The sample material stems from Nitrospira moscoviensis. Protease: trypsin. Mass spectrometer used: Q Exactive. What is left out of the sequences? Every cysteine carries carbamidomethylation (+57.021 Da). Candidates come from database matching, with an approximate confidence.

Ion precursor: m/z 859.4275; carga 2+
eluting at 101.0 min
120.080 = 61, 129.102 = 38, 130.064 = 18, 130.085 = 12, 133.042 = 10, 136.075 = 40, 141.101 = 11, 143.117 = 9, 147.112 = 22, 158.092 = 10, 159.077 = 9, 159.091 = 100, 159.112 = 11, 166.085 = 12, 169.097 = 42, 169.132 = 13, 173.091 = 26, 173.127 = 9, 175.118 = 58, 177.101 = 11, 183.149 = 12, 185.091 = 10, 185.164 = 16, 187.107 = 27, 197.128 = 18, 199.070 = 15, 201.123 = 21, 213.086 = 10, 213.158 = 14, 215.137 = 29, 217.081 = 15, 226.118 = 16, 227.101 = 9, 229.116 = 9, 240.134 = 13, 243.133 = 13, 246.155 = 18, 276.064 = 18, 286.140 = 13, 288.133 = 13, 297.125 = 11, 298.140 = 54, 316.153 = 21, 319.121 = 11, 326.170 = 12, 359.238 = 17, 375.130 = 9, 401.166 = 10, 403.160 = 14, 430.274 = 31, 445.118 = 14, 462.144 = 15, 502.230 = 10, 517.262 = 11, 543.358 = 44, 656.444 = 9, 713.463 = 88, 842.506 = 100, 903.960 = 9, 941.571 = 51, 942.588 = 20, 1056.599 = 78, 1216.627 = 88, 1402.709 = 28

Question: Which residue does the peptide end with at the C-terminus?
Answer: Residue: arginine (R).

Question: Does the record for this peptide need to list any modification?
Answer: No.

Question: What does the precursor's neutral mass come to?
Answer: It is 1716.840 Da, since (m/z − 1.00728) × 2 gives that value.

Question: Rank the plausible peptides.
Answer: VSEWCDVEGILALAR
Assignment confidence: 0.99
Could also be: none

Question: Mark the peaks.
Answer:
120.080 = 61 unassigned, 129.102 = 38 unassigned, 130.064 = 18 unassigned, 130.085 = 12 unassigned, 133.042 = 10 C(cam) immonium, 136.075 = 40 unassigned, 141.101 = 11 unassigned, 143.117 = 9 unassigned, 147.112 = 22 unassigned, 158.092 = 10 y1-NH3+, 159.077 = 9 unassigned, 159.091 = 100 W immonium, 159.112 = 11 a2+, 166.085 = 12 unassigned, 169.097 = 42 b2-H2O+, 169.132 = 13 unassigned, 173.091 = 26 unassigned, 173.127 = 9 unassigned, 175.118 = 58 y1+, 177.101 = 11 unassigned, 183.149 = 12 unassigned, 185.091 = 10 unassigned, 185.164 = 16 unassigned, 187.107 = 27 b2+, 197.128 = 18 unassigned, 199.070 = 15 internal-SE-H2O, 201.123 = 21 internal-VE-CO, 213.086 = 10 unassigned, 213.158 = 14 unassigned, 215.137 = 29 unassigned, 217.081 = 15 internal-SE, 226.118 = 16 unassigned, 227.101 = 9 unassigned, 229.116 = 9 internal-VE, 240.134 = 13 unassigned, 243.133 = 13 unassigned, 246.155 = 18 y2+, 276.064 = 18 internal-CD, 286.140 = 13 internal-VEG, 288.133 = 13 unassigned, 297.125 = 11 unassigned, 298.140 = 54 b3-H2O+, 316.153 = 21 unassigned, 319.121 = 11 unassigned, 326.170 = 12 unassigned, 359.238 = 17 y3+, 375.130 = 9 internal-CDV, 401.166 = 10 internal-DVEG, 403.160 = 14 internal-SEW, 430.274 = 31 y4+, 445.118 = 14 unassigned, 462.144 = 15 internal-WCD, 502.230 = 10 b4+, 517.262 = 11 unassigned, 543.358 = 44 y5+, 656.444 = 9 y6+, 713.463 = 88 y7+, 842.506 = 100 y8+, 903.960 = 9 unassigned, 941.571 = 51 y9+, 942.588 = 20 unassigned, 1056.599 = 78 y10+, 1216.627 = 88 y11+, 1402.709 = 28 y12+

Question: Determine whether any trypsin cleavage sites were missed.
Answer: No missed sites.

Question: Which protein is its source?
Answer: Cobyrinate a,c-diamide synthase (cobB, A0A0K2GAQ6), residues 212 to 226.

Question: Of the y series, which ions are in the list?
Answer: y1, y2, y3, y4, y5, y6, y7, y8, y9, y10, y11 and y12.

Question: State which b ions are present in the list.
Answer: b2 and b4.